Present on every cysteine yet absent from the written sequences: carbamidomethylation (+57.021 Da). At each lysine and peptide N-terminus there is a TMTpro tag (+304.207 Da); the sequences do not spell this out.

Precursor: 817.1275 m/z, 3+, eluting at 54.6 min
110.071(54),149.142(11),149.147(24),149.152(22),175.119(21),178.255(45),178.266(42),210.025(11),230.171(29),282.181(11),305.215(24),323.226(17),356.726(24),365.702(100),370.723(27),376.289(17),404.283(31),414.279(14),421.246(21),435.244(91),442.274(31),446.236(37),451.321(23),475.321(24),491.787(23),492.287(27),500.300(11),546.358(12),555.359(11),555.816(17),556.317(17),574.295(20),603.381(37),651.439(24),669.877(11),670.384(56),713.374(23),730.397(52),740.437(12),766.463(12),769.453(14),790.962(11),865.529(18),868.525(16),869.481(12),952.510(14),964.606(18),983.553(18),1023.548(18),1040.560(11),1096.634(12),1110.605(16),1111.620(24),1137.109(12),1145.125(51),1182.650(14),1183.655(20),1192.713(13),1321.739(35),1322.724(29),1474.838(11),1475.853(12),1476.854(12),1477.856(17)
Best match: VAAGHELQPLAIVDQRPSSR with an M+1 precursor - high, 85%
Formula: C100[13C]7H179N31[15N]2O32
Matched intensity: 48%
Bond coverage: 11 of 19
Measured neutral mass: 2448.361 Da (M+1 peak)
Annotated peaks:
110.071(54) = H immonium,149.142(11) = unknown,149.147(24) = unknown,149.152(22) = unknown,175.119(21) = y1,178.255(45) = unknown,178.266(42) = unknown,210.025(11) = unknown,230.171(29) = unknown,282.181(11) = int. PLA,305.215(24) = tag ion,323.226(17) = unknown,356.726(24) = unknown,365.702(100) = y6^2,370.723(27) = b5^2,376.289(17) = a1,404.283(31) = b1,414.279(14) = unknown,421.246(21) = unknown,435.244(91) = b6^2,442.274(31) = unknown,446.236(37) = y4,451.321(23) = unknown,475.321(24) = b2,491.787(23) = b7^2,492.287(27) = b7^2 M+1,500.300(11) = unknown,546.358(12) = b3,555.359(11) = unknown,555.816(17) = b8^2,556.317(17) = b8^2 M+1,574.295(20) = unknown,603.381(37) = b4,651.439(24) = unknown,669.877(11) = y12^2,670.384(56) = y12^2 M+1,713.374(23) = y6-17,730.397(52) = y6,740.437(12) = b5,766.463(12) = unknown,769.453(14) = unknown,790.962(11) = unknown,865.529(18) = unknown,868.525(16) = unknown,869.481(12) = b6,952.510(14) = unknown,964.606(18) = unknown,983.553(18) = unknown,1023.548(18) = unknown,1040.560(11) = unknown,1096.634(12) = unknown,1110.605(16) = unknown,1111.620(24) = unknown,1137.109(12) = unknown,1145.125(51) = unknown,1182.650(14) = unknown,1183.655(20) = unknown,1192.713(13) = unknown,1321.739(35) = unknown,1322.724(29) = unknown,1474.838(11) = unknown,1475.853(12) = unknown,1476.854(12) = unknown,1477.856(17) = unknown

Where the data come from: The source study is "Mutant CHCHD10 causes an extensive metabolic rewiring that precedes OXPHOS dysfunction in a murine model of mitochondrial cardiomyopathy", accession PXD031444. The sample derives from Mus musculus. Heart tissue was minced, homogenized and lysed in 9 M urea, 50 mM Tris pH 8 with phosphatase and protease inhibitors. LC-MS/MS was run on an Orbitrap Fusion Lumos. Experimental condition: material: heart. Peptides were generated by digestion with trypsin. Mass spectrometer: Orbitrap Fusion Lumos. Fragmentation method: HCD.